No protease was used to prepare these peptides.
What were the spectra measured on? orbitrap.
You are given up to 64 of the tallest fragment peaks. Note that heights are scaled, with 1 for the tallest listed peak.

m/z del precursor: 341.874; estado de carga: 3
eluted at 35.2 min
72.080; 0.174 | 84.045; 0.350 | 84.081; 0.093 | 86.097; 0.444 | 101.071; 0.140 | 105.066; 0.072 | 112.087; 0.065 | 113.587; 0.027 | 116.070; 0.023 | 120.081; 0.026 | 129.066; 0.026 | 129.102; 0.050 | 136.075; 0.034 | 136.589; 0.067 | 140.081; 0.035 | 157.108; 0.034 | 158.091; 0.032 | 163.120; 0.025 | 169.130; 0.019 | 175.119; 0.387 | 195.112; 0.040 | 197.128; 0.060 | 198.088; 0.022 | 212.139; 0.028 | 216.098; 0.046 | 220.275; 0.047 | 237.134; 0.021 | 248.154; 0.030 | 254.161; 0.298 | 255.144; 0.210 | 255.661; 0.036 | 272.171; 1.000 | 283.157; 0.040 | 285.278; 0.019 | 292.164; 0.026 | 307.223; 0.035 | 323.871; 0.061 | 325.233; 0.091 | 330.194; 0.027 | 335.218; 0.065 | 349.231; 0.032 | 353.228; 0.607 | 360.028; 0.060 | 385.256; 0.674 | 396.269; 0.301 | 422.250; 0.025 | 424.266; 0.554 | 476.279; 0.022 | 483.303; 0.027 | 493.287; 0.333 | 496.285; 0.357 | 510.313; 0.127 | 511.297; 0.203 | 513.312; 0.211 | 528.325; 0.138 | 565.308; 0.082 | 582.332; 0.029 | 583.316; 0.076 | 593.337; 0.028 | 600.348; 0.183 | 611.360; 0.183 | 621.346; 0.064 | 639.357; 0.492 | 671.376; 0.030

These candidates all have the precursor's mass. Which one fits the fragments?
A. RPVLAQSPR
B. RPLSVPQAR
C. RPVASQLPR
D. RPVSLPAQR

Answer: C (RPVASQLPR).

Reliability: very high, 99%
Annotation: imm(V) at 72.080 | imm(Q-17) at 84.045 | imm(L/I) at 86.097 | imm(Q) at 101.071 | imm(R-17) at 112.087 | y2^2 at 136.589 | y1-18 at 157.108 | y1-17 at 158.091 | y1 at 175.119 | int(PV) at 197.128 | int(SQ-18) at 198.088 | int(SQ) at 216.098 | b2-17 at 237.134 | b2 at 254.161 | y2-17 at 255.144 | y2 at 272.171 | y5-17^2 at 292.164 | a3 at 325.233 | b3-18 at 335.218 | b3 at 353.228 | y3 at 385.256 | a4 at 396.269 | b4 at 424.266 | a5 at 483.303 | b5-18 at 493.287 | y4-17 at 496.285 | b5 at 511.297 | y4 at 513.312 | y5-18 at 582.332 | y5-17 at 583.316 | y5 at 600.348 | a6 at 611.360 | b6-18 at 621.346 | b6 at 639.357 | y6 at 671.376